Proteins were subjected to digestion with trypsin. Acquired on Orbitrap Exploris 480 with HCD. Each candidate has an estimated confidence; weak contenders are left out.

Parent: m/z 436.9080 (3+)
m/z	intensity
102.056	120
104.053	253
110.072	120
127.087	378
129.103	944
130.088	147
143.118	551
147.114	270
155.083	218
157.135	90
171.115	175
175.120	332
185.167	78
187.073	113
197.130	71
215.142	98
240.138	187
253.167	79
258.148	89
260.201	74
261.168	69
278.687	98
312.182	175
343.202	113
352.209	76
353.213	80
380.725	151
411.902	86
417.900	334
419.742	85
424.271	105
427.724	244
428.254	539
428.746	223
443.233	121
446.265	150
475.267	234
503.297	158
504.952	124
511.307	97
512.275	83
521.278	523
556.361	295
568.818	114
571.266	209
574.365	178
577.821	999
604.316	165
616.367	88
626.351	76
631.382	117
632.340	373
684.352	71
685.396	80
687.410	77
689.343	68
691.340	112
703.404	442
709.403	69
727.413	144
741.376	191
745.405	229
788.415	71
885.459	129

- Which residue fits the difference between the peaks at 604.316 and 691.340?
  A difference of 87.024 is observed; it matches serine (S), residue mass 87.032.

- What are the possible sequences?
  GPIRPPSEGKDR (99%)

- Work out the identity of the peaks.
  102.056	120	Imm-E
104.053	253	unassigned
110.072	120	unassigned
127.087	378	a2
129.103	944	unassigned
130.088	147	unassigned
143.118	551	unassigned
147.114	270	unassigned
155.083	218	b2
157.135	90	unassigned
171.115	175	unassigned
175.120	332	y1
185.167	78	unassigned
187.073	113	unassigned
197.130	71	unassigned
215.142	98	unassigned
240.138	187	unassigned
253.167	79	unassigned
258.148	89	unassigned
260.201	74	unassigned
261.168	69	b5^2
278.687	98	unassigned
312.182	175	unassigned
343.202	113	unassigned
352.209	76	unassigned
353.213	80	b7^2
380.725	151	unassigned
411.902	86	unassigned
417.900	334	y11^3
419.742	85	unassigned
424.271	105	b4
427.724	244	unassigned
428.254	539	unassigned
428.746	223	unassigned
443.233	121	y8^2
446.265	150	unassigned
475.267	234	y4
503.297	158	unassigned
504.952	124	unassigned
511.307	97	unassigned
512.275	83	y9-H2O^2
521.278	523	y9^2
556.361	295	unassigned
568.818	114	y10-H2O^2
571.266	209	unassigned
574.365	178	unassigned
577.821	999	y10^2
604.316	165	y5
616.367	88	unassigned
626.351	76	y11^2
631.382	117	unassigned
632.340	373	unassigned
684.352	71	unassigned
685.396	80	unassigned
687.410	77	b7-H2O
689.343	68	unassigned
691.340	112	y6
703.404	442	unassigned
709.403	69	unassigned
727.413	144	unassigned
741.376	191	unassigned
745.405	229	unassigned
788.415	71	unassigned
885.459	129	y8